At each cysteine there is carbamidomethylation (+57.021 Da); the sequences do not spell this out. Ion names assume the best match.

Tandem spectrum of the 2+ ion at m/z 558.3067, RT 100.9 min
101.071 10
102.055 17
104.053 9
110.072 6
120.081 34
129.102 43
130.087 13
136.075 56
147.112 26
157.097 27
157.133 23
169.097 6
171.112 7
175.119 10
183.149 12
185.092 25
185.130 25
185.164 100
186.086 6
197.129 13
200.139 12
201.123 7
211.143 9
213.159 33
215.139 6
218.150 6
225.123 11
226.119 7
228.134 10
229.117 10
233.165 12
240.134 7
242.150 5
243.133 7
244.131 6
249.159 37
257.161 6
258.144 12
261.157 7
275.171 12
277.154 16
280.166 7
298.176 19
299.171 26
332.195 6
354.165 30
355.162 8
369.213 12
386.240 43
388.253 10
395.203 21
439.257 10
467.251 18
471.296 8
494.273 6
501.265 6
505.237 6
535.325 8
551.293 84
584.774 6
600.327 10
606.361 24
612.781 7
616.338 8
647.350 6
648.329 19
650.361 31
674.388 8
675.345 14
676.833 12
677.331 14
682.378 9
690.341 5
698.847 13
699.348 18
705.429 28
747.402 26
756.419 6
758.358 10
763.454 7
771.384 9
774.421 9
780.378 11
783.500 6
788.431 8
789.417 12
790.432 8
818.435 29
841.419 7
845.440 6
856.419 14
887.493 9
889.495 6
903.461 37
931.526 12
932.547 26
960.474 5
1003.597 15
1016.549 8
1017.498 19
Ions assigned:
m/z 147.112: y1
m/z 218.150: y2
m/z 386.240: y4
m/z 501.265: y5
m/z 600.327: y6
m/z 747.402: y7
m/z 818.435: y8
m/z 931.526: y9
m/z 185.092: b2
m/z 298.176: b3
m/z 369.213: b4
m/z 129.102: y1-H2O
m/z 130.087: y1-NH3
m/z 200.139: y2-H2O
m/z 201.123: y2-NH3
m/z 280.166: b3-H2O
m/z 157.097: a2
m/z 120.081: immonium F
Peptide candidates:
#1 SPLAFVDPAAK (0.99)
Calculated mass: 1114.6023 Da
Bond coverage: 8 of 10
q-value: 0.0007
Measured neutral mass: 1114.599 Da
Specificity: one end was not made by the enzyme
Residues the ladder does not order: S1-P2, P8-A9

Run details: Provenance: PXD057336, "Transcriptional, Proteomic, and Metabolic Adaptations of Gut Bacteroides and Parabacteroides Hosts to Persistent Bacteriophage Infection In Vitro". Digestion of the proteins employed trypsin. Instrument and fragmentation method: Orbitrap Exploris 480, HCD.